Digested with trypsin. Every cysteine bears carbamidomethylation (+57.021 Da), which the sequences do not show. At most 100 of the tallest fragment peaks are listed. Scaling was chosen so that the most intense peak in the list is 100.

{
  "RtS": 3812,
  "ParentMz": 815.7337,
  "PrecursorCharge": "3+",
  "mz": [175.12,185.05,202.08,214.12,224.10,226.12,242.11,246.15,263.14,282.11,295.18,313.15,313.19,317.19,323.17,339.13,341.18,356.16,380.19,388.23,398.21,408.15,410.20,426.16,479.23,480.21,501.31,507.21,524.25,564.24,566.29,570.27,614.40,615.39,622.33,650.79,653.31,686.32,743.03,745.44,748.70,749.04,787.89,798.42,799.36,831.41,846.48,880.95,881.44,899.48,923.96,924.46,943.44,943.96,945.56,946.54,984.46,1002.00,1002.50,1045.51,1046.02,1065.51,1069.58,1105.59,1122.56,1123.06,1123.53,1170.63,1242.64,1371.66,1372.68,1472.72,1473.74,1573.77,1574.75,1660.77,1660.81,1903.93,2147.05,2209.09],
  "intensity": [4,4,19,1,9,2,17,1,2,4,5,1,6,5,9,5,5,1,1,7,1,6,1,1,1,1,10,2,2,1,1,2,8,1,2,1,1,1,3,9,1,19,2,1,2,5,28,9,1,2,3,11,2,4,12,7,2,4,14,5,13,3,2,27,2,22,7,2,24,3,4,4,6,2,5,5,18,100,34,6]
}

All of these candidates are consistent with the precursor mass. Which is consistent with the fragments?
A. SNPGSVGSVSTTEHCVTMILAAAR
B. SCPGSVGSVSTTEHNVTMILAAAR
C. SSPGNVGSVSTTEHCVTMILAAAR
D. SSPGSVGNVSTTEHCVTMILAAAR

Candidate A: SNPGSVGSVSTTEHCVTMILAAAR.

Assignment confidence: 99%
Peaks accounted for:
ion	m/z
y1	175.12
b2-NH3	185.05
b2	202.08
int. AAA	214.12
int. PGS-H2O	224.10
int. PGS	242.11
y2	246.15
b3-NH3	282.11
y3	317.19
b4-NH3	339.13
int. PGSV	341.18
b4	356.16
y4	388.23
b5-NH3	426.16
y5	501.31
b6-H2O	524.25
y6	614.40
y7	745.44
y22 3+	748.70
y8	846.48
y17 2+	923.96
y18-NH3 2+	943.96
y9	945.56
y19 2+	1002.00
y20 2+	1045.51
y21-NH3 2+	1065.51
y10	1105.59
y22 2+	1122.56
y11	1242.64
y12	1371.66
y12 isotope	1372.68
y13	1472.72
y14	1573.77
y15	1660.81
y18	1903.93
y21	2147.05